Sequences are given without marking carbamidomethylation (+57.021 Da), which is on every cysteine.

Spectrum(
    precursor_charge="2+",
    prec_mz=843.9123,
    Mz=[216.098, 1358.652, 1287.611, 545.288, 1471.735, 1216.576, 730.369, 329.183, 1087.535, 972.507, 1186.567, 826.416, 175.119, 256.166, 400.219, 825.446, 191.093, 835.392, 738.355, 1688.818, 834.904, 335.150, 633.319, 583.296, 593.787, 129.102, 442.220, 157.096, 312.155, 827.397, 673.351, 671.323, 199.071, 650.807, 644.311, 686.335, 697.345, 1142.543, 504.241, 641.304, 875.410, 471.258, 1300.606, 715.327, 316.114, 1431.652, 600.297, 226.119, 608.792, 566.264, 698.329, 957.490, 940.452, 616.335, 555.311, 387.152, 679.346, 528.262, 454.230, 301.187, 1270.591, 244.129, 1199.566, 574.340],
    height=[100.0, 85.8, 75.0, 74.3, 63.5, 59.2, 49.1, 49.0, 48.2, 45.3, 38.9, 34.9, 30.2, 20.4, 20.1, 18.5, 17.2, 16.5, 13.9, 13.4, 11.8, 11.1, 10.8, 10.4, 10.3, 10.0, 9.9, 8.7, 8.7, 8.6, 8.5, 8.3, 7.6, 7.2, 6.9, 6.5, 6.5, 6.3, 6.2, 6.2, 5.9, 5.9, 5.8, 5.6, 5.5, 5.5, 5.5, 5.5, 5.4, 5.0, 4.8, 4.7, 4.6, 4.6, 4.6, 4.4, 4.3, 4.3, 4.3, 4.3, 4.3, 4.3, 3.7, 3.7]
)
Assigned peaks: 175.119 y1+; 335.150 y2+; 545.288 y4+; 673.351 y5+; 730.369 y6+; 972.507 y8+; 1087.535 y9+; 1216.576 y10+; 608.792 y10++; 1287.611 y11+; 644.311 y11++; 1358.652 y12+; 1471.735 y13+; 216.098 b2+; 329.183 b3+; 400.219 b4+; 471.258 b5+; 600.297 b6+; 715.327 b7+; 1142.543 b11+; 528.262 y4-NH3+; 1270.591 y11-NH3+; 199.071 b2-NH3+; 312.155 b3-NH3+; 454.230 b5-NH3+; 301.187 a3+; 226.119 QP internal; 244.129 DK internal; 256.166 LAA internal; 316.114 AED internal; 387.152 AAED internal
Possible identities:
#1 SQLAAEDKNGQPICR - 99%
Modifications: only the fixed ones
Formula: C68H115N23O25S
Mass error: -3.2 ppm
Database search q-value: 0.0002
From protein: dUTPase (SRIMR7_09910, A0ABY3YWW2)
Location: 82-96
Protein's organism: Streptomyces rimosus
Measured neutral mass: 1685.810 Da
Order not shown by the fragments: S1-Q2, K8-N9, P12-I13

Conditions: This one is from Streptomyces rimosus subsp. rimosus. The sample: material: cells. The protease here was trypsin. The instrument was Q Exactive HF. Charge deconvolution was applied to those fragments whose charge was readable.